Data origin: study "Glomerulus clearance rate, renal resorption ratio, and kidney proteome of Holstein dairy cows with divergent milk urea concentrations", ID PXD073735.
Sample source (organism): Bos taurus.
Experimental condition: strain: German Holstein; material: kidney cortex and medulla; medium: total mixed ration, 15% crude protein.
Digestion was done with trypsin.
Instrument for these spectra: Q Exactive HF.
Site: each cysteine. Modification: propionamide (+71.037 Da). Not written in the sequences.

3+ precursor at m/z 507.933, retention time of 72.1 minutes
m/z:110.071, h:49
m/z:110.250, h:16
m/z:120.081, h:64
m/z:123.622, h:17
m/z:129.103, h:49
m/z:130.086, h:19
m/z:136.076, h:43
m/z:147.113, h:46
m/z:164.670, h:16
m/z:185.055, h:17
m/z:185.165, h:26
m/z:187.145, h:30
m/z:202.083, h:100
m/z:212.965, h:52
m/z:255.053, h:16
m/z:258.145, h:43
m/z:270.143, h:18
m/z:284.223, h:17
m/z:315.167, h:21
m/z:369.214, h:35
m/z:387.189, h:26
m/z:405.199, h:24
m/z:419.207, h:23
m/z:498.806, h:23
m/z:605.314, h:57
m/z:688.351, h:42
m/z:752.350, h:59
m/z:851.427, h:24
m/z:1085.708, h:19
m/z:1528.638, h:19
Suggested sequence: SNLVSGLVM[Oxidation]SIEEK (very strong)
Modified residues: oxidation on M9 | Theoretical neutral mass: 1520.7756 Da | Explained intensity: 52% | Backbone bonds with an ion: 7 of 13 | Observed mass: 1520.777 Da | Stretches of unproven order: S1-N2, V4-L7, S10-I11
What each peak is:
202.083	b2
752.350	y6
605.314	y5
129.103	y1-18
147.113	y1
258.145	y2-18
688.351	y6-64
387.189	y3-18
405.199	y3
851.427	y7
315.167	b3
130.086	y1-17
185.055	b2-17